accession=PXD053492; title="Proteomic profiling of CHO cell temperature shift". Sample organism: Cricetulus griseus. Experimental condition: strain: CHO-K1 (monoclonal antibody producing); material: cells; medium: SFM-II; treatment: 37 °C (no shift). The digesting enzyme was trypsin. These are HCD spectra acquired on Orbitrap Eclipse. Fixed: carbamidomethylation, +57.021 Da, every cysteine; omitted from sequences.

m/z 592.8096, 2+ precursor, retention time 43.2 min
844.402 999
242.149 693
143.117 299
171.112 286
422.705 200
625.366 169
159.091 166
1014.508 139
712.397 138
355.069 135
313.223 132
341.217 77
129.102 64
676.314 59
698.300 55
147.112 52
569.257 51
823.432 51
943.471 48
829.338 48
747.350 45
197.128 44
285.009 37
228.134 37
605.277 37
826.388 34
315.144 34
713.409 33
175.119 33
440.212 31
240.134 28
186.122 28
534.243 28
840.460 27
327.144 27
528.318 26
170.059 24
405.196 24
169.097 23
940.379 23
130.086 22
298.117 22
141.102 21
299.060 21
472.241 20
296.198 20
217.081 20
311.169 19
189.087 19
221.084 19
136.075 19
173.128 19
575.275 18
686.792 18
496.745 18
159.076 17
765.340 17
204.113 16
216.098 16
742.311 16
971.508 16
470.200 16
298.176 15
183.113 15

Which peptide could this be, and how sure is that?
AVAVPAAAEEEK
Probability correct: 99%

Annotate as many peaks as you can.
147.112 = y1, 405.196 = y3, 534.243 = y4, 605.277 = y5, 676.314 = y6, 747.350 = y7, 844.402 = y8, 422.705 = y8++, 943.471 = y9, 472.241 = y9++, 1014.508 = y10, 171.112 = b2, 242.149 = b3, 341.217 = b4, 129.102 = y1-H2O, 130.086 = y1-NH3, 826.388 = y8-H2O, 143.117 = a2, 313.223 = a4, 141.102 = int(PA-CO), 169.097 = int(PA), 197.128 = int(VP), 240.134 = int(PAA), 311.169 = int(PAAA), 440.212 = int(PAAAE), 569.257 = int(PAAAEE)

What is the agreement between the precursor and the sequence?
Compared with the calculated m/z (592.8115), the error amounts to -3.2 ppm.